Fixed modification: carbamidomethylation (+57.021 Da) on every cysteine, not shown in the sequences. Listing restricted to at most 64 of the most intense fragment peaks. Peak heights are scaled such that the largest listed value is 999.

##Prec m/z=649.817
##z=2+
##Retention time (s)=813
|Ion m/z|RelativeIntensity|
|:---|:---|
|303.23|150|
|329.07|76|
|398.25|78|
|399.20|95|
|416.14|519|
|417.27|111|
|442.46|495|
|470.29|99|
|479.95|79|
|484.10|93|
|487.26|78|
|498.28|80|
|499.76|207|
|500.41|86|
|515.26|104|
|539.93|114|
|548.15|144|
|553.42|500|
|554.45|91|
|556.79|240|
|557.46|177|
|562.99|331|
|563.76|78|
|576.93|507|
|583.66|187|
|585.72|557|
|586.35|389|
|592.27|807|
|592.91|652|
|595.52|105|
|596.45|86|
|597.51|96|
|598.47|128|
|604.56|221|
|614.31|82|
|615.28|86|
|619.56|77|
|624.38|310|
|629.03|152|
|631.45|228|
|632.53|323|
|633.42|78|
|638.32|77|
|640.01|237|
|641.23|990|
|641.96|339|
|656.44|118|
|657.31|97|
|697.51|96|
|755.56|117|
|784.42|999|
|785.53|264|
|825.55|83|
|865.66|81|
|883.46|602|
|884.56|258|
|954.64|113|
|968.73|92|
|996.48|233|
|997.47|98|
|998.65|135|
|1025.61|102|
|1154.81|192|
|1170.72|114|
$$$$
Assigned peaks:
y2: 303.23
b4-NH3 or y3-NH3: 399.20
b4: 416.14
b4 13C: 417.27
y7++ or b8++: 442.46
a5: 487.26
b5-NH3: 498.28
y8++: 499.76
b5: 515.26
y4: 553.42
y4 13C: 554.45
y9++: 556.79
b10++: 576.93
y10++: 592.27
y5: 624.38
prec-H2O++: 641.23
y6: 784.42
y6 13C: 785.53
y7: 883.46
y7 13C: 884.56
b9: 996.48
b9 13C: 997.47
y8: 998.65
Candidate: DANDVCAHIRK
Estimated confidence: 99%
Next best: n/a
Modified residues: only the fixed ones | Intensity explained: 54% | Cleavages seen: 9 of 10 | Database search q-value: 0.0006 | Protein match: Triosephosphate isomerase (tpiA, P27876) | Protein's organism: Bacillus subtilis | Neutral mass: 1297.619 Da | Order not shown by the fragments: H8-I9

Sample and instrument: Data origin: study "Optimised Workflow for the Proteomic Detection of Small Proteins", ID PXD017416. Sample species: Bacillus subtilis subsp. subtilis str. 168. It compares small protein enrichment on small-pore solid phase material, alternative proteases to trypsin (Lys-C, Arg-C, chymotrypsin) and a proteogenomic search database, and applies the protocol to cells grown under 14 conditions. Experimental condition: strain: 168 trp+; material: cells (intracellular proteins); extract: Lys-C digest; method: LTQ Orbitrap Elite, CID. Digestion of the proteins employed trypsin. Spectra were acquired by CID fragmentation. Fragment tolerance: 0.5 m/z.